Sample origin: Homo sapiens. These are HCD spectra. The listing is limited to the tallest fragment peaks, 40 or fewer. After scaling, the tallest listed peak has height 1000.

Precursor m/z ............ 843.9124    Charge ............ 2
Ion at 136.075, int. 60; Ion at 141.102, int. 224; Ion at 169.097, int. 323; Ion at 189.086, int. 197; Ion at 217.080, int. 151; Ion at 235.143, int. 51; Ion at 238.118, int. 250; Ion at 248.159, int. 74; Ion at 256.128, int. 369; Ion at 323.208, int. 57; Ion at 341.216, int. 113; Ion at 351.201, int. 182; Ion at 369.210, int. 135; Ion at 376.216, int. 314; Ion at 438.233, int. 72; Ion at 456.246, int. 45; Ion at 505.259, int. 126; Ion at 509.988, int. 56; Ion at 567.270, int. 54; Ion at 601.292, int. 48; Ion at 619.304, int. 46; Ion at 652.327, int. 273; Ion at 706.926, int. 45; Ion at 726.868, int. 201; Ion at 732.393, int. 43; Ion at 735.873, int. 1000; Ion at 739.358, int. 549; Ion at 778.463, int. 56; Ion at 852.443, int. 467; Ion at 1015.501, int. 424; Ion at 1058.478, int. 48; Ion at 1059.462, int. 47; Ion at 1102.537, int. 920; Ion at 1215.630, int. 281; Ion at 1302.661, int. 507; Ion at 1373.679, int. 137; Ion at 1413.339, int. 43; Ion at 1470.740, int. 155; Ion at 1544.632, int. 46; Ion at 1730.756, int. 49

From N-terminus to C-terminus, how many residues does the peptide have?
Residue count: 16.

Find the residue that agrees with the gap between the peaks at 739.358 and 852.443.
A gap of 113.085 fits leucine or isoleucine (L/I), residue mass 113.084.

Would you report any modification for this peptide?
Negative.

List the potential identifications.
- SEPASLSYLSFEGATK	0.99

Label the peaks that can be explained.
248.159: y2
376.216: y4
505.259: y5
652.327: y6
739.358: y7
852.443: y8
1015.501: y9
1102.537: y10
1215.630: y11
1302.661: y12
1373.679: y13
1470.740: y14
735.873: y14(2+)
217.080: b2
726.868: y14-H2O(2+)
567.270: b6-H2O
189.086: a2
141.102: int PA-CO
169.097: int PA
238.118: int PAS-H2O
256.128: int PAS
369.210: int PASL
456.246: int PASLS
619.304: int PASLSY
136.075: imm Y

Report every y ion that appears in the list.
y2, y4, y5, y6, y7, y8, y9, y10, y11, y12, y13 and y14.

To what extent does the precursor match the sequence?
Error in ppm: -2.7 (calculated m/z 843.9147).